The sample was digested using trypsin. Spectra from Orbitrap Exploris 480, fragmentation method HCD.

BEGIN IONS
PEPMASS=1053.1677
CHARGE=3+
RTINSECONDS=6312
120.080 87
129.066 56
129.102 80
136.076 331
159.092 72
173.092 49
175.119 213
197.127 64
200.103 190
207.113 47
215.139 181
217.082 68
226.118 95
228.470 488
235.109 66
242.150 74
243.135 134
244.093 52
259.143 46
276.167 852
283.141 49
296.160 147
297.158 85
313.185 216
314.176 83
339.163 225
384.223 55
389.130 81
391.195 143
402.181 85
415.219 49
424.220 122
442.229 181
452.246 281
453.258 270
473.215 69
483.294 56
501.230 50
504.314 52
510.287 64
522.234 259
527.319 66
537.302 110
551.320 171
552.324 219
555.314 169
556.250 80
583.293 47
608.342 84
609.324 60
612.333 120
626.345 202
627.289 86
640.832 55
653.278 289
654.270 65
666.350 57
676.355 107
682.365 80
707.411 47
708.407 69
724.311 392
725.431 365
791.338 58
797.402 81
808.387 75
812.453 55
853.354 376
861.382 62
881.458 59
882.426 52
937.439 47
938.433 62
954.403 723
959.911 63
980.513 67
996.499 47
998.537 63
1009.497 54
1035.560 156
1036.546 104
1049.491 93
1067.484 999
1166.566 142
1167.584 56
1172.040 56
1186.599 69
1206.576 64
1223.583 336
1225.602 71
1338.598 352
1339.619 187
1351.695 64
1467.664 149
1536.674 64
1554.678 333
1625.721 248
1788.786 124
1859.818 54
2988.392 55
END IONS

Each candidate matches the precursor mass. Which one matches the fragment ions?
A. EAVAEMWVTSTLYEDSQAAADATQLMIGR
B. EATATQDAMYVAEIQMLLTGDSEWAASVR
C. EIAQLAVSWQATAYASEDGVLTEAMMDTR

C, namely EIAQLAVSWQATAYASEDGVLTEAMMDTR.

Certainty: very strong
Annotated peaks: 136.08: immonium Y | 159.09: immonium W | 173.09: internal AT | 175.12: y1 | 200.10: internal AQ | 207.11: internal AY-CO | 215.14: a2 | 217.08: internal SE | 235.11: internal AY | 242.15: internal QL | 243.14: b2 | 259.14: y2-NH3 | 276.17: y2 | 296.16: b3-H2O | 313.19: internal IAQ | 314.18: b3 | 384.22: internal AQLA | 389.13: internal SEDG | 391.20: y3 | 402.18: internal SWQ | 415.22: internal LTEA | 424.22: b4-H2O | 442.23: b4 | 473.22: internal SWQA | 522.23: y4 | 527.32: a5 | 537.30: b5-H2O | 555.31: b5 | 608.34: b6-H2O | 609.32: b6-NH3 | 626.35: b6 | 653.28: y5 | 707.41: b7-H2O | 724.31: y6 | 725.43: b7 | 812.45: b8 | 853.35: y7 | 954.40: y8 | 980.51: b9-H2O | 998.54: b9 | 1049.49: y9-H2O | 1067.48: y9 | 1166.57: y10 | 1223.58: y11 | 1338.60: y12 | 1351.70: b13-H2O | 1467.66: y13 | 1536.67: y14-H2O | 1554.68: y14 | 1625.72: y15 | 1788.79: y16 | 1859.82: y17